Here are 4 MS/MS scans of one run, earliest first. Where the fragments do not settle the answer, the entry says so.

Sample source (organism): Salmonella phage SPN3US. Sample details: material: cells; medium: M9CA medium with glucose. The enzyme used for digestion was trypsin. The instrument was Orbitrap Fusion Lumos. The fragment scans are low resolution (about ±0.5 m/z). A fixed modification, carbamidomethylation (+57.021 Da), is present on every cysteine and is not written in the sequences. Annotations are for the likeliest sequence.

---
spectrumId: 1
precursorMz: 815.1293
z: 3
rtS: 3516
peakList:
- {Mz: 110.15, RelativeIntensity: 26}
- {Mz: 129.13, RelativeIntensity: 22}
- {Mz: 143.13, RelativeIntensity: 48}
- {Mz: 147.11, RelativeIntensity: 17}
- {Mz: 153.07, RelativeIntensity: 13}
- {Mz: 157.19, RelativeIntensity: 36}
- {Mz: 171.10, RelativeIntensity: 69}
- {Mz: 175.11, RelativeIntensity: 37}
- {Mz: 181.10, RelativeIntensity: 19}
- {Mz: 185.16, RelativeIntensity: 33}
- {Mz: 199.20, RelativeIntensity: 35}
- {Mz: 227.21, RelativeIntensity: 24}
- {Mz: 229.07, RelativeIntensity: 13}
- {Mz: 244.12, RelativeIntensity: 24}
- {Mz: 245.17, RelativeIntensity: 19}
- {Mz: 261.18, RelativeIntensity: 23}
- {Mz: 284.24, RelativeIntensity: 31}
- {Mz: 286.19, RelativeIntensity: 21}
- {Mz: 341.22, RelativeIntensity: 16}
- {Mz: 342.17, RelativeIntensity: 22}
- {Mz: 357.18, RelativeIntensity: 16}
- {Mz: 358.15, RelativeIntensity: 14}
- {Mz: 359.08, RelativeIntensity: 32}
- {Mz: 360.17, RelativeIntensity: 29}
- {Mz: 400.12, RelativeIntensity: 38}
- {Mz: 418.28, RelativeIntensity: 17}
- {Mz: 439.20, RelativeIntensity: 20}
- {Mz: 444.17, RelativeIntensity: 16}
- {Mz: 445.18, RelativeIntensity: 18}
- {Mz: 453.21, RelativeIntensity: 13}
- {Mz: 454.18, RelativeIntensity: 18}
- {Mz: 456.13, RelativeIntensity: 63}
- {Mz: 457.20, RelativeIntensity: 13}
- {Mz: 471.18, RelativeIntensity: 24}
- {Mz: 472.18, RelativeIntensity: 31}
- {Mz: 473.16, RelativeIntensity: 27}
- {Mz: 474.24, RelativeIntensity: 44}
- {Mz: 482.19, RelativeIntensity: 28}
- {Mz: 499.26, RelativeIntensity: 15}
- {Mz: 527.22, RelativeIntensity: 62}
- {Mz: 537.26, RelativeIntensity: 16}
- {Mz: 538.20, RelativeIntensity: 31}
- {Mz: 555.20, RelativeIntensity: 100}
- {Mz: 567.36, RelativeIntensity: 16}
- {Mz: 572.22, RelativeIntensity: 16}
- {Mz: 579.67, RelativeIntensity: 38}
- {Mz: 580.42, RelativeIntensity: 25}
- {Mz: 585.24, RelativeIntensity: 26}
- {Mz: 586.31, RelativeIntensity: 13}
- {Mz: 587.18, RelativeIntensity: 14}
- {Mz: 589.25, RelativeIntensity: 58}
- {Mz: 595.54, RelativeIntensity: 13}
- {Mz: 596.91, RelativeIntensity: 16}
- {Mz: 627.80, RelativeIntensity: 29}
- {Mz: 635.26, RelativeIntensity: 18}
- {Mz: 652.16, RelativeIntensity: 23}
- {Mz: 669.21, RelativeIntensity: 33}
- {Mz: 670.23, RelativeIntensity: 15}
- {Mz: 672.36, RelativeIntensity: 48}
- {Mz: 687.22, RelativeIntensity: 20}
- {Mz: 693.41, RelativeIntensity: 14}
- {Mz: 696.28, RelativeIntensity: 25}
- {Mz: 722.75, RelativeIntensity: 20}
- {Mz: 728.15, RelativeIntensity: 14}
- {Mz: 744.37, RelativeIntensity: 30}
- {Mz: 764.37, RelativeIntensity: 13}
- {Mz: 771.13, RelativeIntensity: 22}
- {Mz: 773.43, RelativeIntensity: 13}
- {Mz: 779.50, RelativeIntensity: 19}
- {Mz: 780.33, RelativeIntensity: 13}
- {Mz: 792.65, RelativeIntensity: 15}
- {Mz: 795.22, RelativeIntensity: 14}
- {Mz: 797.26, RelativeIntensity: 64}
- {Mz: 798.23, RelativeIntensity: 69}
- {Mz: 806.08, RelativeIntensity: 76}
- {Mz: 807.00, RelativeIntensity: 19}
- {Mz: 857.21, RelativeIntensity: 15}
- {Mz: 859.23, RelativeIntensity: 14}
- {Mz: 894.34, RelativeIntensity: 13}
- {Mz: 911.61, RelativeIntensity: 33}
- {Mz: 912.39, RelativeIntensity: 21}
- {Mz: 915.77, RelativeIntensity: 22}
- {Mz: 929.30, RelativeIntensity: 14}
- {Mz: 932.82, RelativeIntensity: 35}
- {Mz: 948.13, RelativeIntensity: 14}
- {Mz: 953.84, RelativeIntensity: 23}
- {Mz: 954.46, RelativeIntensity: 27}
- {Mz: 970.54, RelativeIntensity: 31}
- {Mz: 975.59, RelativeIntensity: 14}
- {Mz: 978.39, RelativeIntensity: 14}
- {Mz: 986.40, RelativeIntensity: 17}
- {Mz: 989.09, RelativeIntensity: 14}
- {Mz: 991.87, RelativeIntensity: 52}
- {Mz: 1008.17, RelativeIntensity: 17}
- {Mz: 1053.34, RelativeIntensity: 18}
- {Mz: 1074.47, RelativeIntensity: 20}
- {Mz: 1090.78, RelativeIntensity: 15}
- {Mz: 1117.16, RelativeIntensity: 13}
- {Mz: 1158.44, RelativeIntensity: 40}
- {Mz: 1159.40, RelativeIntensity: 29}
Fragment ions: none made
Possible peptides: no peptide assigned
Measured neutral mass: 2442.366 Da

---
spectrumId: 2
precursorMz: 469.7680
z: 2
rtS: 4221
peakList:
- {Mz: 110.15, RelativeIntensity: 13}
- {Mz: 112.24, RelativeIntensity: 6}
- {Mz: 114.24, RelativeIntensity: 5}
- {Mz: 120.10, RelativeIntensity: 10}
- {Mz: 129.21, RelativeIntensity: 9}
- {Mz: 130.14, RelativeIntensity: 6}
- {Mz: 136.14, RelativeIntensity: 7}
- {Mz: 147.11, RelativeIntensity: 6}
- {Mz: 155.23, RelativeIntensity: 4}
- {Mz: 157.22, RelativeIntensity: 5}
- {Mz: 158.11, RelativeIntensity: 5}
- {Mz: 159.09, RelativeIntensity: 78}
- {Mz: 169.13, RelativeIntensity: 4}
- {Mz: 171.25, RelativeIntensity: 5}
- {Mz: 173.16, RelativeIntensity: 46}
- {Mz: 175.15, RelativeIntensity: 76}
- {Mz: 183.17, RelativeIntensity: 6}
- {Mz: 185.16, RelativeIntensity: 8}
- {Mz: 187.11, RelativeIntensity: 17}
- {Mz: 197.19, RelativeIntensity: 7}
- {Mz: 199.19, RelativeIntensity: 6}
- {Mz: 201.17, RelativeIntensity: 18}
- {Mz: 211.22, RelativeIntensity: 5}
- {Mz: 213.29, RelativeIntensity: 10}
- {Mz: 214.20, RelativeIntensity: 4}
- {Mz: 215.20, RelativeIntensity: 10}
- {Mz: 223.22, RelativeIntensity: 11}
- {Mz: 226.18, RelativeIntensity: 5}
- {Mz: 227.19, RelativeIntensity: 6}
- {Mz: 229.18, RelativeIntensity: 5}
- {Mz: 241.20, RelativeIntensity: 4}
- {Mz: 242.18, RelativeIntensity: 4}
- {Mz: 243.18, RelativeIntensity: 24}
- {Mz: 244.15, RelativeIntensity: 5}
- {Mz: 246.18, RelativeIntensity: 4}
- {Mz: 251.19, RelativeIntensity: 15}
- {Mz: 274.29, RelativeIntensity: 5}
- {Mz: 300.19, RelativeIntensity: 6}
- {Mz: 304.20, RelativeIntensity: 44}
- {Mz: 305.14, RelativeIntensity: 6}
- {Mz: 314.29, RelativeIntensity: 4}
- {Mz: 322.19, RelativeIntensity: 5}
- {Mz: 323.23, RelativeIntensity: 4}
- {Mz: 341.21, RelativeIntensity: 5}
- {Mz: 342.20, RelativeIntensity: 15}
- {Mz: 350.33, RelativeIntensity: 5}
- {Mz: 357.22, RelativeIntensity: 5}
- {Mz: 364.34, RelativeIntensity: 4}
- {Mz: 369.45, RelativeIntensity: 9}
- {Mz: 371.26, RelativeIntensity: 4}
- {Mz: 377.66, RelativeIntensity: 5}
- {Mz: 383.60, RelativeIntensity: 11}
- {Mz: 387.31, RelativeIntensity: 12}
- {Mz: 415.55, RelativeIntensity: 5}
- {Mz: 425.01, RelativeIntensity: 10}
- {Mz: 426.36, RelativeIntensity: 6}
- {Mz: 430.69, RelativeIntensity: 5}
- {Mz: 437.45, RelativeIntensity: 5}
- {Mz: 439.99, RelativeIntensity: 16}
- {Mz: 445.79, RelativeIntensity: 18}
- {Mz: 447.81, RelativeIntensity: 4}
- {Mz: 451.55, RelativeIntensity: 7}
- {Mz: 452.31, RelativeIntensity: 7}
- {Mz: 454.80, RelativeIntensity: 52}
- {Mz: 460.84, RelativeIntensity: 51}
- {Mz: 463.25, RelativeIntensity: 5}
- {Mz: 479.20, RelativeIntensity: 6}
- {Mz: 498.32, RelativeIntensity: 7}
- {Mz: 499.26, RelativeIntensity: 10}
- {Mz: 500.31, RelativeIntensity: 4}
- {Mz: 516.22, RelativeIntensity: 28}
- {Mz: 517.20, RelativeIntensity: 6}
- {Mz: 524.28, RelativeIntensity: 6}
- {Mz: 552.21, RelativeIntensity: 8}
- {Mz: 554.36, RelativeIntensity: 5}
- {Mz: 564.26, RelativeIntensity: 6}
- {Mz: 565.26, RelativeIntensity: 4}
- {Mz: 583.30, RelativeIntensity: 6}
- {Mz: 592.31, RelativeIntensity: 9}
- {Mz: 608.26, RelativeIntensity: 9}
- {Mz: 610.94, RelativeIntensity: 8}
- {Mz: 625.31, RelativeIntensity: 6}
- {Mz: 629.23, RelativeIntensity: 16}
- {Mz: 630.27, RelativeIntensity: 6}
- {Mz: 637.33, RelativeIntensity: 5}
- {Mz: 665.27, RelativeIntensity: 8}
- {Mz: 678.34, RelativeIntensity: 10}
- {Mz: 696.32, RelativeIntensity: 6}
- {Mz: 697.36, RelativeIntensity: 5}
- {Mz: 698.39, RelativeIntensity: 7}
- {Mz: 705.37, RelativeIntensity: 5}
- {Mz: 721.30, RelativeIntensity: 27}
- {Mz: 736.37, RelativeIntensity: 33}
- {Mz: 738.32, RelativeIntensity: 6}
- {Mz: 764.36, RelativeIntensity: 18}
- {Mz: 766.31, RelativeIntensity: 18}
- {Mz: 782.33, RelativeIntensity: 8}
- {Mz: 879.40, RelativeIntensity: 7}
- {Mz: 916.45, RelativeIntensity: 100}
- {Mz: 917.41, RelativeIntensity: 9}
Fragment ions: none made
Possible peptides: none found
Measured neutral mass: 937.521 Da

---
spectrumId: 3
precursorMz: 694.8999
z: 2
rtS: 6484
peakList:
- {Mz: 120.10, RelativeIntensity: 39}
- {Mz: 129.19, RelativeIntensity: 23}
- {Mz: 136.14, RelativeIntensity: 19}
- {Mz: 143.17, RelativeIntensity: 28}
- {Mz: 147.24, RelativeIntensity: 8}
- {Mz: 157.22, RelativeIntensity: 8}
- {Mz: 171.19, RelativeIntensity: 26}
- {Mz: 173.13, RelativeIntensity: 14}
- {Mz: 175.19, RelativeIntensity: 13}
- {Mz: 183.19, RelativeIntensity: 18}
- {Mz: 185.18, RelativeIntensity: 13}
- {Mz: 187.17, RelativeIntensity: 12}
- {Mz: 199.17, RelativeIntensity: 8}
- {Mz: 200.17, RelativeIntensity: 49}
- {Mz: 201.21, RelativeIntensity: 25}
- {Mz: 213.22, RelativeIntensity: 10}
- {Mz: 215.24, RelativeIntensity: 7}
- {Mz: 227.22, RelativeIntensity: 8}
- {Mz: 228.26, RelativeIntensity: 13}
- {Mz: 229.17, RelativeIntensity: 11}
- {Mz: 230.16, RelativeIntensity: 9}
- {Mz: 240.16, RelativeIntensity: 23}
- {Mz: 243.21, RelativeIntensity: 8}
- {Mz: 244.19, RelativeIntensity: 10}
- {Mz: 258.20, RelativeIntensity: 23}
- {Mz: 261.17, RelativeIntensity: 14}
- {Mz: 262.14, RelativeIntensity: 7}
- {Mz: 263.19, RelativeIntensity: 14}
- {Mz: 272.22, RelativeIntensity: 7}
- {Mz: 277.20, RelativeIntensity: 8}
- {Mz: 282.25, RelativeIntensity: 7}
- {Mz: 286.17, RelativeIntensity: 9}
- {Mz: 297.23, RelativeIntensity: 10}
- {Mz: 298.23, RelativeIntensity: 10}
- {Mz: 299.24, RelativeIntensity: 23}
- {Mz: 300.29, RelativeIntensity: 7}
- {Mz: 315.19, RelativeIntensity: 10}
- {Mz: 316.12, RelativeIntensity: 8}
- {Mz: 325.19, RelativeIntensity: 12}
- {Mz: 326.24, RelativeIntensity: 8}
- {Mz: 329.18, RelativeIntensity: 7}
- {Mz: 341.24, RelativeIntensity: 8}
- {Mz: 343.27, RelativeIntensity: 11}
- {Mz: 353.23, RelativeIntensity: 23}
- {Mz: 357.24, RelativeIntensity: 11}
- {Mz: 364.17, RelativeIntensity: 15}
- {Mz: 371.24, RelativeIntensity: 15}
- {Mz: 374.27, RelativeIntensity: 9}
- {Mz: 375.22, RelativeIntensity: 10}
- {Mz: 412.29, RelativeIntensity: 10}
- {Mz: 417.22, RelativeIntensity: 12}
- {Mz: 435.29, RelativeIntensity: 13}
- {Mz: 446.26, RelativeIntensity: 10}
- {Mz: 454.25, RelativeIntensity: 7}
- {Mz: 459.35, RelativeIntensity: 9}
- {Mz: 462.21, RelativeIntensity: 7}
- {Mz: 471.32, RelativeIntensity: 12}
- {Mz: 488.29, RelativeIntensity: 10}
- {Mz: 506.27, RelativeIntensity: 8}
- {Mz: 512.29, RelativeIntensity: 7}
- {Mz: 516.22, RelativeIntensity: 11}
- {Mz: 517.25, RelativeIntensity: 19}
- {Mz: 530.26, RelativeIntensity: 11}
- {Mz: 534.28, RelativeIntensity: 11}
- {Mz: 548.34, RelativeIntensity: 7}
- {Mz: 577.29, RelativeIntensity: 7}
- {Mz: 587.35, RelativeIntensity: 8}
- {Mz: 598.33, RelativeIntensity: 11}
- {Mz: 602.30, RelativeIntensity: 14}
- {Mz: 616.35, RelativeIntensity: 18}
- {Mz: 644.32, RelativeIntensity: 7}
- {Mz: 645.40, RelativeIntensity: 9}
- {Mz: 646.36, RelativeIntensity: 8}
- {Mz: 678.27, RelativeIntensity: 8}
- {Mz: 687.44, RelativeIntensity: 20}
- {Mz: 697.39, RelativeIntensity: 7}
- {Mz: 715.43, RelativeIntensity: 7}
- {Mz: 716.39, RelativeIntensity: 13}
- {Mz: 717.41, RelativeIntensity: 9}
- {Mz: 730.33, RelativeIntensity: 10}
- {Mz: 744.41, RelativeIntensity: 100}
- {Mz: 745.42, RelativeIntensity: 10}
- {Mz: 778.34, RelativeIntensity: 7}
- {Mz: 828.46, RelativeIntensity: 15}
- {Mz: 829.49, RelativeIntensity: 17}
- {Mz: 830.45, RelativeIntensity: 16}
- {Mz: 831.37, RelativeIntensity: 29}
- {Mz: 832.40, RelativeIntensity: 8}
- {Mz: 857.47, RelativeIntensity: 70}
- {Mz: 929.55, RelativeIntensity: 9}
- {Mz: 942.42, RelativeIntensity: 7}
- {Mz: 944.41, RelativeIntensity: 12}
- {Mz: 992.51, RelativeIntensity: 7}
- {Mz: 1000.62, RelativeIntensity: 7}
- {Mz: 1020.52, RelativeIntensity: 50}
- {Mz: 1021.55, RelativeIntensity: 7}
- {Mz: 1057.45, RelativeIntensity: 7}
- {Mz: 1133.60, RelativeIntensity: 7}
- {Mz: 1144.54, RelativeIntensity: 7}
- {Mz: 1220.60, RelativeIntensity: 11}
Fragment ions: none made
Possible peptides: unassigned
Measured neutral mass: 1387.785 Da

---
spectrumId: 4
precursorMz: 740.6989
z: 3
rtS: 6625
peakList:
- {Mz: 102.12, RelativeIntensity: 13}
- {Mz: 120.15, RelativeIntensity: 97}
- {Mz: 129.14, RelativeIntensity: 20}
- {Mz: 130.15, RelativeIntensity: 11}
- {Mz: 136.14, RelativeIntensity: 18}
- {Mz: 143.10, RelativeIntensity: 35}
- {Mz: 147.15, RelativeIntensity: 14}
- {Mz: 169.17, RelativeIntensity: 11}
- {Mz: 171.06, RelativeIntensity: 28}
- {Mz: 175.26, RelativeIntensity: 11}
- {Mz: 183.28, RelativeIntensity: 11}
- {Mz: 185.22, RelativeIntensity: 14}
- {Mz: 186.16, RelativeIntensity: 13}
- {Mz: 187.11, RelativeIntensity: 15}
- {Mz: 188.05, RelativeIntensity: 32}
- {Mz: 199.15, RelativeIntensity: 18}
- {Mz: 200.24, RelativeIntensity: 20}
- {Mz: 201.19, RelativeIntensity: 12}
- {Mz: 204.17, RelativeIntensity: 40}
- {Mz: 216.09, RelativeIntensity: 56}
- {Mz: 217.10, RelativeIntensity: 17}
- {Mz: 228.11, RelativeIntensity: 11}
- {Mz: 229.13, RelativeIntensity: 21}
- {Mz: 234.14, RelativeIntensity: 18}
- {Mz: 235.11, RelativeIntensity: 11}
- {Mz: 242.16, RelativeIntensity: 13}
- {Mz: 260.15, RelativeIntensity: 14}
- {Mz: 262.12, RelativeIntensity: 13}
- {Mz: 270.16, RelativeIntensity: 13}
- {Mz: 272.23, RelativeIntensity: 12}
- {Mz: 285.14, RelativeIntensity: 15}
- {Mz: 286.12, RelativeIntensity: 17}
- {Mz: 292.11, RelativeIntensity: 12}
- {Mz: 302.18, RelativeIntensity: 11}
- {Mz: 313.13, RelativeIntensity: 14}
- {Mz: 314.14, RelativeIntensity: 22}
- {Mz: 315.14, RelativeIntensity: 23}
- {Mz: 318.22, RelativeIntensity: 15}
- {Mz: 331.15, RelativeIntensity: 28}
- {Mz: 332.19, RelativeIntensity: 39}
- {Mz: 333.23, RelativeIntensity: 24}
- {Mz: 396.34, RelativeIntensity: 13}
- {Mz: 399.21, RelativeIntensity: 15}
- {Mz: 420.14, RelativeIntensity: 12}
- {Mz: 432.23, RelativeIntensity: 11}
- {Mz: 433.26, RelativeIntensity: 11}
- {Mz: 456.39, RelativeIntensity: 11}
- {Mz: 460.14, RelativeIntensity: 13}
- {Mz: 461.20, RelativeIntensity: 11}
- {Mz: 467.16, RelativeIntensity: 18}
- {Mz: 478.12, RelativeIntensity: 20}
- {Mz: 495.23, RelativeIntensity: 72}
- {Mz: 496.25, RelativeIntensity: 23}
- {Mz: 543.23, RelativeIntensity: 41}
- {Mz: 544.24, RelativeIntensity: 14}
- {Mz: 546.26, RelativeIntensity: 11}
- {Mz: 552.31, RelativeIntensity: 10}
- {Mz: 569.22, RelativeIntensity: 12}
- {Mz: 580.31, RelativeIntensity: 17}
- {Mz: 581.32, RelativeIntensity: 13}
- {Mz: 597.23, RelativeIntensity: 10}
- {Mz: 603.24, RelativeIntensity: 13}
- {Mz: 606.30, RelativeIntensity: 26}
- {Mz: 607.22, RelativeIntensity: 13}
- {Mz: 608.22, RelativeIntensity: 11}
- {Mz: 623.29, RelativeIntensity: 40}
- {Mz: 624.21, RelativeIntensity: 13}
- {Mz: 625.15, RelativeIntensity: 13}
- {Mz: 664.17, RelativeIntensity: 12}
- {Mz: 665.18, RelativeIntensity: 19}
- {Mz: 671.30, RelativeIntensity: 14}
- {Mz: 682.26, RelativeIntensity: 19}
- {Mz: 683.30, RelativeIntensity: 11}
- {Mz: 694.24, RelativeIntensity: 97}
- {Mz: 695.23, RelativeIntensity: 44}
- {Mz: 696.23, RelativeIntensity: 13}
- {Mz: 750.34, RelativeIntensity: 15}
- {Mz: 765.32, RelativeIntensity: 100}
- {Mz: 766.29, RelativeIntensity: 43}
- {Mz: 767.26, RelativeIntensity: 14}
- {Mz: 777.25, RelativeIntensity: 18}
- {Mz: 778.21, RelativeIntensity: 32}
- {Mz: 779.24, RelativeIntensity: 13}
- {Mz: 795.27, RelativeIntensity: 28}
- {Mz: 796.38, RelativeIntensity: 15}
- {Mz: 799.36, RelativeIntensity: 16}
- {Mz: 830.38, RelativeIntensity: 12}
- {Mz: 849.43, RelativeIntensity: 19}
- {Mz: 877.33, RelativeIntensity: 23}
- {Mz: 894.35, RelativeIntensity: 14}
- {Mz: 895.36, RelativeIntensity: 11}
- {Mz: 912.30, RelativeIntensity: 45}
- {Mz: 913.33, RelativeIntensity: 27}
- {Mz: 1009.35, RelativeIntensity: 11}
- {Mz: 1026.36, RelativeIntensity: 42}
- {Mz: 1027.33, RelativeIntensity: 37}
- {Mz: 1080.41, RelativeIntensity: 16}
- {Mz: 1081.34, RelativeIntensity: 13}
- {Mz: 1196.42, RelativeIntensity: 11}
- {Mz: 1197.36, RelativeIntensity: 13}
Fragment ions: none made
Possible peptides: no reliable match
Measured neutral mass: 2219.075 Da